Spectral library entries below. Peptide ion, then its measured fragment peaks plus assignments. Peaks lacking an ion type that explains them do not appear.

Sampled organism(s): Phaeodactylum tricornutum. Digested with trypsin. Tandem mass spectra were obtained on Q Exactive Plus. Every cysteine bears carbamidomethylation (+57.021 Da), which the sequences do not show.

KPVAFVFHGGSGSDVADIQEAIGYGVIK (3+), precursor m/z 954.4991
226.154[24] = b(2)
260.196[39] = y(2)
268.164[34] = int(PVA)
307.211[26] = b(3)-H2O
416.283[38] = y(4)
636.370[100] = y(6)
685.331[27] = b(14)-NH3^2
693.841[78] = b(14)^2
743.369[22] = b(15)^2
743.876[33] = b(15)^2 iso1
749.453[32] = y(7)
789.461[23] = b(7)
820.490[53] = y(8)
836.407[74] = b(17)^2
892.948[22] = b(18)^2
893.452[27] = b(18)^2 iso1
926.518[23] = b(8)
949.531[53] = y(9)
1060.566[33] = y(10)-NH3
1077.593[66] = y(10)
1190.660[27] = y(11)
1305.699[37] = y(12)
1376.732[40] = y(13)
Estimated probability: 99%

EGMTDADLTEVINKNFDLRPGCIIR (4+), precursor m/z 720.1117
201.122[15] = int(DL-CO)
205.098[7] = int(MT-CO)
215.138[7] = int(LT)
217.080[15] = int(TD)
228.133[6] = int(IN)
229.116[8] = int(DL)
231.097[8] = int(TE)
233.095[7] = int(MT)
300.099[27] = b(3)-H2O
302.096[16] = int(DAD)
401.148[13] = b(4)-H2O
403.144[13] = int(TDAD)
492.790[100] = y(8)^2
680.856[9] = y(11)^2
682.362[10] = y(17)^3
715.391[15] = y(6)
744.904[11] = y(12)^2
745.405[11] = y(12)^2 iso1
782.081[9] = y(20)^3
801.928[38] = y(13)^2
820.429[8] = y(21)^3
858.470[48] = y(14)^2
908.003[33] = y(15)^2
972.525[31] = y(16)^2
984.572[15] = y(8)
1023.047[44] = y(17)^2
1079.590[9] = y(18)^2
Estimated probability: 99%

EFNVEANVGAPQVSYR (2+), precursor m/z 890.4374
136.075[15] = imm(Y)
175.118[22] = y(1)
186.122[17] = int(NV-CO)
201.122[7] = int(VE-CO)
214.117[8] = int(NV)
229.117[7] = int(VE)
249.122[12] = a(2)
259.107[14] = b(2)-H2O
262.117[8] = int(FN)
277.116[16] = b(2)
325.185[8] = int(PQV)
373.148[40] = b(3)-H2O
391.159[28] = b(3)
425.213[13] = y(3)
462.231[7] = a(4)
472.217[14] = b(4)-H2O
490.227[11] = b(4)
732.362[8] = y(6)-NH3
749.390[61] = y(6)
820.428[17] = y(7)
877.449[100] = y(8)
976.516[25] = y(9)
1090.559[39] = y(10)
1161.598[48] = y(11)
1273.622[7] = y(12)-NH3
1290.638[51] = y(12)
1389.708[9] = y(13)
Estimated probability: 99%